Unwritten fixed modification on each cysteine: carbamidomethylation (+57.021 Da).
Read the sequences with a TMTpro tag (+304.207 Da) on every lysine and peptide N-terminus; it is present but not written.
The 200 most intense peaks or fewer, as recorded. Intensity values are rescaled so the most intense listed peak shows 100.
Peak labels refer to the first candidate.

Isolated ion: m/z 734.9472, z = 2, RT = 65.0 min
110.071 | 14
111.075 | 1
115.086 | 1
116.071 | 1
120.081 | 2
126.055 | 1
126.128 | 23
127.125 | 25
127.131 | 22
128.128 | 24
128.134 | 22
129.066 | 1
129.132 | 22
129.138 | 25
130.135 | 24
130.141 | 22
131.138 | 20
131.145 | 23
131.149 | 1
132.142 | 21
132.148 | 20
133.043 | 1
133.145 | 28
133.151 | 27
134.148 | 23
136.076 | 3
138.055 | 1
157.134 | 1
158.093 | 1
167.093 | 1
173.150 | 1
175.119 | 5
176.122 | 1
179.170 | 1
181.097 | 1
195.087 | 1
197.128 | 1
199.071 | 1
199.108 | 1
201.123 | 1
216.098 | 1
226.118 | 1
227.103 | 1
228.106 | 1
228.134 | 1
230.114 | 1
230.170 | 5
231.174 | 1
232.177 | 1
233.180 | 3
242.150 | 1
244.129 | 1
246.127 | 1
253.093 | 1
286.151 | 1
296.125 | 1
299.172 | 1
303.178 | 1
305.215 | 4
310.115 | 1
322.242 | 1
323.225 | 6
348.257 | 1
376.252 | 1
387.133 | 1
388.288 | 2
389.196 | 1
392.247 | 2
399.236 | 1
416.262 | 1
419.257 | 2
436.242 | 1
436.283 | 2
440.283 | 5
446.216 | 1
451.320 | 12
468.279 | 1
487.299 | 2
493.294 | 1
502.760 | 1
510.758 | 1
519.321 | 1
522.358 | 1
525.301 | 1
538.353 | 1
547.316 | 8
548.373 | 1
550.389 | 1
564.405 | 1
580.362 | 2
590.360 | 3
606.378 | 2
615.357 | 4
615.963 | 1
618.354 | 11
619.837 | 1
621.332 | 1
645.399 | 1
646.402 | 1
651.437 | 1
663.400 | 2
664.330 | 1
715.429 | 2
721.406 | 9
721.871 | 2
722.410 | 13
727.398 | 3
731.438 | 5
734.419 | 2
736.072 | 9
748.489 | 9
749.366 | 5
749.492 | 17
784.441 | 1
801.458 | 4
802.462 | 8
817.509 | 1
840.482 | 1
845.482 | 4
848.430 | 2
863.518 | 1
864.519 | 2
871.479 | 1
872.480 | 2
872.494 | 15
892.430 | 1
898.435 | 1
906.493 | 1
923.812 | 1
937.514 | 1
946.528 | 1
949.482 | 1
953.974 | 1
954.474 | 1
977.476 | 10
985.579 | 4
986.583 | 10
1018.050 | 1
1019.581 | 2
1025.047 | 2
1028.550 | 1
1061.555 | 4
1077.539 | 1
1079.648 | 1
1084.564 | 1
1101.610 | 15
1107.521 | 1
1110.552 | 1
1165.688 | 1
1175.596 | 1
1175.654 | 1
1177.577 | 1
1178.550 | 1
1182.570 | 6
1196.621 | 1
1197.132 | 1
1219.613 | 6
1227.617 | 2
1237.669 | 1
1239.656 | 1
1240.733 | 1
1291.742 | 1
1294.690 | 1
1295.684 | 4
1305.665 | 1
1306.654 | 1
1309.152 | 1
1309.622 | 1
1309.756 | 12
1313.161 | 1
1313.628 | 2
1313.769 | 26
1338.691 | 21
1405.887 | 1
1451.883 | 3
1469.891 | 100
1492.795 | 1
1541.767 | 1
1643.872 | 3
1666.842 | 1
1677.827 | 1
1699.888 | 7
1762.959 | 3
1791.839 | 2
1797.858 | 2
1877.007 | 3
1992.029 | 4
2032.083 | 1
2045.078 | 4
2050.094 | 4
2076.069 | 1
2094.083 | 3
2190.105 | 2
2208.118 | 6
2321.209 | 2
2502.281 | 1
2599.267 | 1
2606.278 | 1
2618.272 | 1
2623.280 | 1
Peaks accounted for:
451.320: y(1) +K
564.405: y(2) +L
651.437: y(3) +S
748.489: y(4) +P
863.518: y(5) +D
392.247: b(1) +S
493.294: b(2) +T
606.378: b(3) +L
721.406: b(4) +D
305.215: intact tag
126.128: reporter
127.125: reporter
127.131: reporter
128.128: reporter
128.134: reporter
129.132: reporter
129.138: reporter
130.135: reporter
130.141: reporter
131.138: reporter
131.145: reporter
131.149: reporter
132.142: reporter
132.148: reporter
133.145: reporter
133.151: reporter
134.148: reporter
Peptide matches: {"STLDPSLK": "45%", "STLDPSIK": "45%"}
Neutral mass: 1467.880 Da

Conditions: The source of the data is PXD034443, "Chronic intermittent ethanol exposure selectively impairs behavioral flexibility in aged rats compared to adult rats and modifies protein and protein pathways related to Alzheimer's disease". Organism: Rattus norvegicus. Sample conditions: material: hippocampus; time: young adult (8 weeks old at start); tmt mix: ethanol gavage and water gavage rats; fraction: 5. Proteins were digested with trypsin. Spectra were acquired on Q Exactive HF.